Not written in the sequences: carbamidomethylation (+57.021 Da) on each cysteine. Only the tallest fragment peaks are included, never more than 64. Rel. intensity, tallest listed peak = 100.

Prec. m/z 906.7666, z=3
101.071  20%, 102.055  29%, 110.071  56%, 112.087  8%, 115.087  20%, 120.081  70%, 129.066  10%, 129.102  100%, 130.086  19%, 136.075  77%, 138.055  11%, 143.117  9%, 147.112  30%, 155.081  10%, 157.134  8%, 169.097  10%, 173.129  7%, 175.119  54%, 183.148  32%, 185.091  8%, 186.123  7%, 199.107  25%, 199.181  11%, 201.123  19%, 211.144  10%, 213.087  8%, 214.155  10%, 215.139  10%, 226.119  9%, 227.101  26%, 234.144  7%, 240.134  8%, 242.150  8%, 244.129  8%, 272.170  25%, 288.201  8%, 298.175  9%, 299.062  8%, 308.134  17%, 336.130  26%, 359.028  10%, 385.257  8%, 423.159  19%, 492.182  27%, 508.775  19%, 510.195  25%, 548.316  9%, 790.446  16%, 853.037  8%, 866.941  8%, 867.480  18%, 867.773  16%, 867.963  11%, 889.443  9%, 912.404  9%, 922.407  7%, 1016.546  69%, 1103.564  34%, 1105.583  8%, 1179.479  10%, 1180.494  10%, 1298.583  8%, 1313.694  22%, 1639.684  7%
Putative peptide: [Gln->pyro-Glu]-QSHSSPEGKEEPEPLSPELEYIPR
Estimated confidence: confident, 99%
Runners-up: none close
Modifications: cyclisation to pyroglutamate on the N-terminus; Chemical formula: C119H180N30O43; Theoretical neutral mass: 2717.2821 Da; Precursor mass error: -1.5 ppm; Cleavages seen: 12 of 23; From protein: Probable thioesterase PNKD (PNKD, Q8N490); Location: 42-65; Measured neutral mass: 2717.278 Da
Peaks accounted for:
ion	m/z
Imm-Q	101.071
Imm-E	102.055
Imm-H	110.071
Imm-R-NH3	112.087
Imm-Y	136.075
int(LS-CO)	173.129
y1	175.119
int(PL-CO)	183.148
int(SP)	185.091
int(GK)	186.123
int(PE-CO)	199.107
int(LS)	201.123
int(PL)	211.144
int(PE)	227.101
y2	272.170
int(PLS)	298.175
a3	308.134
b3	336.130
y3	385.257
b4	423.159
b5-H2O	492.182
y8^2	508.775
b5	510.195
y4	548.316
y6	790.446
y8	1016.546
y9	1103.564
b11	1179.479
y11	1313.694

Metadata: Organism of origin: Homo sapiens. The sample: material: peripheral blood mononuclear cells; treatment: untreated control; extract: nuclear proteins; method: Q Exactive LC-MS/MS. The technique used to fragment the peptides was HCD.